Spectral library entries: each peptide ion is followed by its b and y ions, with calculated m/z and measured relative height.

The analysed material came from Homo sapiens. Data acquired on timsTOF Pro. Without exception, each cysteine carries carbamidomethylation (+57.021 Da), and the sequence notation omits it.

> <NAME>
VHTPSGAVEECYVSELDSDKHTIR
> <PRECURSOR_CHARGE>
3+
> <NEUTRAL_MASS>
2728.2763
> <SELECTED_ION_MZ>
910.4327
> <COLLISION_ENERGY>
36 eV
m/z | norm. int. | Ion
--- | --- | ---
237.135 | 7851 | b2
327.706 | 9999 | y5²⁺
338.182 | 6342 | b3
428.735 | 2688 | y7²⁺
526.310 | 3225 | y4
542.791 | 5805 | y9²⁺
650.828 | 6020 | y11²⁺
654.405 | 5805 | y5
878.437 | 5698 | b9
879.904 | 2473 | b16²⁺
926.431 | 4838 | y15²⁺
1148.031 | 968 | y20²⁺
1196.558 | 3654 | y21²⁺
1247.082 | 6127 | y22²⁺
1330.573 | 4301 | b12
1429.642 | 2688 | b13

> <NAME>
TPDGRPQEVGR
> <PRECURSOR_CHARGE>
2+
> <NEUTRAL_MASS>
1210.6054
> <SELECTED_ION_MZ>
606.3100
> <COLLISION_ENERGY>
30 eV
m/z | norm. int. | Ion
--- | --- | ---
331.209 | 9999 | y3
527.257 | 4238 | b5
685.363 | 2881 | y6
881.411 | 4914 | b8
980.480 | 3899 | b9

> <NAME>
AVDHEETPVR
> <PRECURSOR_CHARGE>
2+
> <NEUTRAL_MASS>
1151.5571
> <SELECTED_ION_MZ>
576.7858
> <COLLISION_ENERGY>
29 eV
m/z | norm. int. | Ion
--- | --- | ---
472.288 | 4262 | y4
552.241 | 9179 | b5
601.330 | 7870 | y5
681.284 | 3442 | b6
730.373 | 6230 | y6
867.432 | 7377 | y7
982.459 | 9999 | y8

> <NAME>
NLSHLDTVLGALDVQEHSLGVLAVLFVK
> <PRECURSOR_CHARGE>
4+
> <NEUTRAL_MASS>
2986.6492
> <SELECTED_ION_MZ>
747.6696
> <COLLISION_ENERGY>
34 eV
m/z | norm. int. | Ion
--- | --- | ---
315.166 | 7377 | b3
391.196 | 3525 | b7²⁺
393.250 | 4016 | y3
452.225 | 1721 | b4
473.310 | 4672 | y9²⁺
506.334 | 3689 | y4
525.783 | 5244 | b10²⁺
561.301 | 9999 | b11²⁺
565.309 | 3769 | b5
605.402 | 7538 | y5
617.843 | 3278 | b12²⁺
641.898 | 4016 | y12²⁺
675.357 | 4509 | b13²⁺
676.439 | 4016 | y6
680.336 | 2376 | b6
781.384 | 3769 | b7
789.523 | 820 | y7
819.983 | 4343 | y15²⁺
877.496 | 3689 | y16²⁺
880.452 | 4343 | b8
934.038 | 1721 | y17²⁺
945.613 | 2541 | y9
965.487 | 3606 | b18²⁺
969.557 | 2049 | y18²⁺
993.536 | 3525 | b9
998.067 | 3935 | y19²⁺
1022.029 | 4426 | b19²⁺
1050.540 | 2705 | b20²⁺
1050.558 | 2376 | b10
1054.609 | 1557 | y20²⁺
1058.697 | 1885 | y10
1100.074 | 2295 | b21²⁺
1121.595 | 1968 | b11
1145.729 | 1968 | y11
1539.889 | 1803 | y14

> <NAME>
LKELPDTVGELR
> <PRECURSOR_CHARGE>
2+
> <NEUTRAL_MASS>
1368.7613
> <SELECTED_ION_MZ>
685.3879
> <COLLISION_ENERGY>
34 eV
m/z | norm. int. | Ion
--- | --- | ---
371.229 | 2291 | b3
474.267 | 4895 | y4
484.313 | 3125 | b4
573.336 | 4895 | y5
674.383 | 9999 | y6
797.440 | 2605 | b7
886.463 | 5102 | y8
999.547 | 2396 | y9
1128.589 | 2500 | y10
1195.657 | 1979 | b11

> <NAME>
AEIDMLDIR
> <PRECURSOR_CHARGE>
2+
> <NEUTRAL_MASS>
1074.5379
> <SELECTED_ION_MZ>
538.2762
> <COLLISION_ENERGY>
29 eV
m/z | norm. int. | Ion
--- | --- | ---
288.203 | 5097 | y2
314.171 | 4199 | b3
403.230 | 6201 | y3
429.198 | 5000 | b4
516.314 | 3000 | y4
560.238 | 4299 | b5
647.354 | 8700 | y5
762.381 | 8998 | y6
875.466 | 9999 | y7
1004.508 | 2199 | y8

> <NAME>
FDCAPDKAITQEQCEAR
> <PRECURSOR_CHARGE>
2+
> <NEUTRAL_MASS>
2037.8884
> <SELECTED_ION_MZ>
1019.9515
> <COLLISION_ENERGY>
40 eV
m/z | norm. int. | Ion
--- | --- | ---
423.133 | 8461 | b3
1021.437 | 9999 | y8
1134.521 | 7885 | y9
1205.558 | 4423 | y10
1333.653 | 4231 | y11
1545.733 | 5771 | y13

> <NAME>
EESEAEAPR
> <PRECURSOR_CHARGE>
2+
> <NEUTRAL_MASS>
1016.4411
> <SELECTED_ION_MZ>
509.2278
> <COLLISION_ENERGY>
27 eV
m/z | norm. int. | Ion
--- | --- | ---
259.092 | 6484 | b2
272.172 | 6484 | y2
343.209 | 9999 | y3
346.124 | 4174 | b3
472.251 | 4614 | y4
475.167 | 1099 | b4
543.289 | 6152 | y5
672.331 | 2746 | y6
759.363 | 5605 | y7
888.406 | 2307 | y8

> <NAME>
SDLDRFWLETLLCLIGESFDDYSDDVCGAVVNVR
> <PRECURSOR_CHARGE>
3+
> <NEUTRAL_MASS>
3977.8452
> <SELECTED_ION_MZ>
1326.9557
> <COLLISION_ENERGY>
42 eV
m/z | norm. int. | Ion
--- | --- | ---
388.230 | 1864 | y3
586.367 | 3388 | y5
874.456 | 3728 | y8
966.998 | 9999 | b16²⁺
1033.510 | 6103 | b8
1052.450 | 7455 | y19²⁺
1088.552 | 7289 | y10
1302.091 | 5253 | y23²⁺
1633.221 | 5590 | b27²⁺

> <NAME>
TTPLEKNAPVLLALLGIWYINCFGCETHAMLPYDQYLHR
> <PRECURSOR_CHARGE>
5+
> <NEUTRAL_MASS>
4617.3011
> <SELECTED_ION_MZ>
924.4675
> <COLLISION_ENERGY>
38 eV
m/z | norm. int. | Ion
--- | --- | ---
546.267 | 4680 | y8²⁺
639.377 | 9784 | b12²⁺
674.895 | 2553 | b13²⁺
816.490 | 4892 | b16²⁺
855.457 | 6596 | b8
994.474 | 1915 | y7
1206.520 | 8085 | y19²⁺
1263.062 | 9999 | y20²⁺

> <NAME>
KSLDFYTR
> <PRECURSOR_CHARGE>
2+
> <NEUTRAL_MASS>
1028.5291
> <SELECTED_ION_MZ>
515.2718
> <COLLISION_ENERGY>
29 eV
m/z | norm. int. | Ion
--- | --- | ---
276.167 | 4099 | y2
329.218 | 900 | b3
439.230 | 2900 | y3
444.245 | 900 | b4
586.298 | 9999 | y4
701.325 | 6699 | y5
754.377 | 4599 | b6
814.409 | 6401 | y6
901.441 | 6298 | y7

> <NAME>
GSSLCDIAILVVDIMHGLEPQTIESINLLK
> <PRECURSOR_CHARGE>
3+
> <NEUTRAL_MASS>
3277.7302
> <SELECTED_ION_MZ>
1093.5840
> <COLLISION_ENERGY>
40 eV
m/z | norm. int. | Ion
--- | --- | ---
345.177 | 3376 | b4
505.208 | 2119 | b5
620.234 | 1324 | b6
628.366 | 3906 | y11²⁺
687.440 | 1192 | y6
733.319 | 1788 | b7
804.356 | 2517 | b8
816.483 | 3310 | y7
891.450 | 3310 | b17²⁺
917.440 | 3906 | b9
929.567 | 2715 | y8
968.532 | 2053 | y17²⁺
1012.513 | 662 | b19²⁺
1026.046 | 4570 | y18²⁺
1030.614 | 1390 | y9
1075.580 | 9999 | y19²⁺
1125.114 | 596 | y20²⁺
1129.592 | 1589 | b11
1181.656 | 3244 | y21²⁺
1228.661 | 662 | b12
1238.198 | 2780 | y22²⁺
1255.726 | 3576 | y11
1273.717 | 2915 | y23²⁺
1330.259 | 3510 | y24²⁺
1384.768 | 2583 | y12
1387.772 | 3840 | y25²⁺
1467.788 | 1589 | y26²⁺
1567.846 | 5097 | y28²⁺

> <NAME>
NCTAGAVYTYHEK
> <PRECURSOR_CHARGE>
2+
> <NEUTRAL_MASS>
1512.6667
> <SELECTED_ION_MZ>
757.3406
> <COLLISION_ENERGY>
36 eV
m/z | norm. int. | Ion
--- | --- | ---
275.081 | 9999 | b2
376.129 | 8046 | b3
413.214 | 6552 | y3
447.166 | 4367 | b4
504.187 | 4482 | b5
575.224 | 7123 | b6
576.278 | 5976 | y4
674.293 | 4253 | b7
677.325 | 1265 | y5
840.389 | 4367 | y6
939.457 | 6323 | y7
1010.494 | 4367 | y8
1067.516 | 2988 | y9
1138.553 | 4367 | y10
1239.600 | 5517 | y11